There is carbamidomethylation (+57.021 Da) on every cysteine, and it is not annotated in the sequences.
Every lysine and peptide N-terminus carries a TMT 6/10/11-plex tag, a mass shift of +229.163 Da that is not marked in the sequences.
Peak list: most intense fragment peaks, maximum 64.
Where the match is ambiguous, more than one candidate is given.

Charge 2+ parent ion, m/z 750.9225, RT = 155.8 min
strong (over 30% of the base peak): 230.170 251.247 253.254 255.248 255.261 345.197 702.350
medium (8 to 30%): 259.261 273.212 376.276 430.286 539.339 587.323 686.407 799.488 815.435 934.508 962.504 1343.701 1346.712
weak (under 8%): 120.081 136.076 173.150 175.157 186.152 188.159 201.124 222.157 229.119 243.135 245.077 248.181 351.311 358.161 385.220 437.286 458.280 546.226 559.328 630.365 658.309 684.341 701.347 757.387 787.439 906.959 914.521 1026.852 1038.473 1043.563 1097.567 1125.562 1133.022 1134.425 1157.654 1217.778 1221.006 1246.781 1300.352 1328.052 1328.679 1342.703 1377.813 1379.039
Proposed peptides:
1) DIEDLFYK: 99%
Formula: C65[13C]8H111N11[15N]2O20
Calculated monoisotopic mass: 1499.8277 Da
Intensity explained: 45%
Cleavages seen: 7 of 7
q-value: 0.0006
Order taken from the database: none
Labelled peaks:
b4: 702.350
b1: 345.197
cleaved tag: 230.170
b5: 815.435
y1: 376.276
y2: 539.339
y4: 799.488
b6: 962.504
y3: 686.407
a6: 934.508
a2: 430.286
b3: 587.323
b2: 458.280
imm(F): 120.081
a5: 787.439
int. IED: 358.161
a3: 559.328
y5: 914.521
imm(Y): 136.076
y6: 1043.563
b4-H2O: 684.341
b7: 1125.562
a7: 1097.567

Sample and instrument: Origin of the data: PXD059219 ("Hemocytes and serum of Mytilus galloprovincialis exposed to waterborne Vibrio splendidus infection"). Sample origin: Mytilus galloprovincialis. Sample details: run type: fraction series; material: hemocytes; tmt mix: 5 control and 5 Vibrio splendidus infected pools; fraction: high pH fraction 5. Proteins were subjected to digestion with trypsin. Source instrument: LTQ Orbitrap Elite.